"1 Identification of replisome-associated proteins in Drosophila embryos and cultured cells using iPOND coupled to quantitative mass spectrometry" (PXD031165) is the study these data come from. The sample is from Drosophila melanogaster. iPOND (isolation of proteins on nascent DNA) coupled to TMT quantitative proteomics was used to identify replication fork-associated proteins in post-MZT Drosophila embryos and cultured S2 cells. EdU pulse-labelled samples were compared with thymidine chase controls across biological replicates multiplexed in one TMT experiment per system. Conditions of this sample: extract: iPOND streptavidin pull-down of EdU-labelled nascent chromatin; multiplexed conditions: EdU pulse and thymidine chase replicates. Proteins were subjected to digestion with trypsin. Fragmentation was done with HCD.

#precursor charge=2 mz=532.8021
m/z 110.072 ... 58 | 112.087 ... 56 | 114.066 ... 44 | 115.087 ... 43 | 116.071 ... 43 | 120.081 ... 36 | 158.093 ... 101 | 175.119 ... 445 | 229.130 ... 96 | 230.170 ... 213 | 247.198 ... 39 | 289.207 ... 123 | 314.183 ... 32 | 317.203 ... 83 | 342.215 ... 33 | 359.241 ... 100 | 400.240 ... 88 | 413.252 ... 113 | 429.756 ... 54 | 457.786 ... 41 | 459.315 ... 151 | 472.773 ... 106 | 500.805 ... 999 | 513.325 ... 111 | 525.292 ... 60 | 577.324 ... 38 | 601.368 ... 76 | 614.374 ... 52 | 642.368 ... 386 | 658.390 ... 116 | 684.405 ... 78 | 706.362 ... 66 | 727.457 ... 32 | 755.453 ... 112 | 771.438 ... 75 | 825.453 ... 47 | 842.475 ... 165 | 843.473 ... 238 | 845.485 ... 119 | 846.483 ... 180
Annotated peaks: 500.81 parent-64(2+), 175.12 y1, 642.37 b4-64, 230.17 intact tag, 289.21 a1, 755.45 b5-64, 513.33 b3-64, 158.09 y1-17, 359.24 y3, 229.13 y2-17, 400.24 b2-64, 317.20 b1, 684.41 y6-64, 601.37 y5, 706.36 b4, 112.09 immonium R-17, 577.32 b3, 342.22 y3-17
Best candidate: (+229.16)-SM(+15.99)IEIAR
Estimated confidence: 99%
Modifications: a TMT 6/10/11-plex tag on the N-terminus and oxidation on M2
Elemental formula: C42[13C]4H82N11[15N]O14S
Mass error: -0.2 ppm
Intensity explained: 63%
Backbone bonds with an ion: 5 of 6
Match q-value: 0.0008
Taxon: Drosophila melanogaster
Measured neutral mass: 1063.590 Da